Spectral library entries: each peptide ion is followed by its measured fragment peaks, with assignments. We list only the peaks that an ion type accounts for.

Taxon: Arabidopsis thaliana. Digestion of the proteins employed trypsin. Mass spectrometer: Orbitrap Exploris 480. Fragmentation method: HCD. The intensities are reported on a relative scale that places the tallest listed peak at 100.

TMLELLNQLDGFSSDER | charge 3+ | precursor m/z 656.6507
120.081 46 Imm-F
175.120 27 y1
205.101 46 a2
233.096 34 b2
243.110 10 int(NQ)
243.134 19 int(LE)
304.163 45 y2
346.181 22 b3
356.219 13 int(LEL)
475.222 25 b4
506.219 12 y4
570.298 18 b5-H2O
588.309 26 b5
593.254 55 y5
701.396 12 b6
740.323 16 y6
797.344 73 y7
797.428 9 b7-H2O
894.361 17 y8-H2O
912.371 100 y8
1025.456 23 y9
How sure: very strong, 99%

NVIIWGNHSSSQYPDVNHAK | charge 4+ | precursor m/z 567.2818
129.103 9 y1-H2O
130.087 4 y1-NH3
136.076 78 Imm-Y
147.113 7 y1
159.092 14 Imm-W
186.124 100 a2
199.181 32 int(II-CO)
209.104 4 int(HA)
213.088 5 int(PD)
214.119 40 b2
218.151 4 y2
227.176 8 int(II)
252.110 3 int(NH)
327.204 15 b3
355.210 9 y3
390.705 31 y7^2
426.199 3 int(PDVN)
469.253 8 y4
472.234 4 y8^2
563.258 7 int(PDVNH)
634.296 10 int(PDVNHA)
683.350 15 y6
762.391 4 y7-H2O
763.377 8 y7-NH3
780.402 75 y7
820.878 4 y15^2
904.912 3 y16-H2O^2
905.411 6 y16-NH3^2
913.917 18 y16^2
943.466 10 y8
970.460 4 y17^2
1158.557 3 y10
1245.593 4 y11
1332.625 3 y12
How sure: very strong, 99%

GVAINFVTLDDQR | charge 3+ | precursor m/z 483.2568
120.081 38 Imm-F
129.103 100 a2
143.119 4 int(VA-CO)
157.098 27 b2
157.134 21 int(AI-CO)
171.113 6 int(VA)
173.128 3 int(VT-CO)
175.119 13 y1
183.113 3 int(VT-H2O)
185.129 11 int(AI)
187.145 15 int(TL-CO)
201.124 6 int(VT)
215.140 5 int(TL)
228.135 20 b3
234.124 11 int(NF-CO)
262.119 12 int(NF)
286.152 6 y2-NH3
299.172 20 int(AIN)
303.178 75 y2
313.224 3 a4
341.219 4 b4
361.188 4 int(NFV)
375.202 6 int(INF)
418.206 20 y3
446.241 6 int(AINF)
455.262 5 b5
533.232 40 y4
574.338 5 a6
585.303 5 b6-NH3
602.334 7 b6
646.317 26 y5
747.365 84 y6
846.434 17 y7
993.507 5 y8
1107.545 6 y9
How sure: very strong, 99%